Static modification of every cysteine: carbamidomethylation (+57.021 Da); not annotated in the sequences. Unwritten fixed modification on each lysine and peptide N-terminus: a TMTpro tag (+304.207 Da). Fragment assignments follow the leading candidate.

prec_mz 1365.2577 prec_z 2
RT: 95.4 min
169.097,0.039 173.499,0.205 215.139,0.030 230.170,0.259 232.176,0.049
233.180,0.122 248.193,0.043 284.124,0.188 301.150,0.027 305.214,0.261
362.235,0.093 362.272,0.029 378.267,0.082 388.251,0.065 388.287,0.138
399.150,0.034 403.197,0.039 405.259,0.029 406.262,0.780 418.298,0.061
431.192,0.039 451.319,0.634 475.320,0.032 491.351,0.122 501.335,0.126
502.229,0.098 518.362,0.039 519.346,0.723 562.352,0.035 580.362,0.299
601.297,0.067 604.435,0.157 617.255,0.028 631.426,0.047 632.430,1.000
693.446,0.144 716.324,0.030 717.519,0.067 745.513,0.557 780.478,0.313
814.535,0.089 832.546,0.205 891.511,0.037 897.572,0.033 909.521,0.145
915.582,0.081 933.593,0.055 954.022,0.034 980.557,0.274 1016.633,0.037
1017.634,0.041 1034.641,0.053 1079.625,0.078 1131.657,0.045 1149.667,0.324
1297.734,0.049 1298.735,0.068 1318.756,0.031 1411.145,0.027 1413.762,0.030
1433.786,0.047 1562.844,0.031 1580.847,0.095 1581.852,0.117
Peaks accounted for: y1 (451.319); y2 (580.362); y3 (693.446); y4 (780.478); y5 (909.521); y6 (980.557); y7 (1079.625); y9 (1297.734); y12 (1580.847); b1 (406.262); b2 (519.346); b3 (632.430); b4 (745.513); b5 (832.546); b6 (933.593); b7 (1034.641); b8 (1149.667); y2-H2O (562.352); y5-H2O (891.511); y12-H2O (1562.844); b2-H2O (501.335); b5-H2O (814.535); b6-H2O (915.582); b7-H2O (1016.633); b8-H2O (1131.657); a1 (378.267); a2 (491.351); a3 (604.435); a4 (717.519); int(PA) (169.097); int(DPA) (284.124); int(DPAD) (399.150); int(PADF) (431.192); int(PADFA) (502.229); int(PADFAV) (601.297); cleaved tag (305.214); b7-H2O isotope (1017.634); y9 isotope (1298.735); y12 isotope (1581.852)
Best hit: TILLSTTDPADFAVAESLEK
Reliability: secure, 99%
Mods: only the fixed ones | Elemental formula: C110[13C]14H203N23[15N]4O40 | Precursor mass error: -0.9 ppm | Share of listed intensity explained: 83% | Neutral mass: 2728.501 Da | Stretches of unproven order: P9-D11, F12-A13

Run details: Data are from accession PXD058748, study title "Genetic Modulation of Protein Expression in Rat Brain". Source organism: Rattus norvegicus. The sample: material: whole brain. Digestion was done with trypsin. Instrument: Orbitrap Fusion; fragmentation: HCD.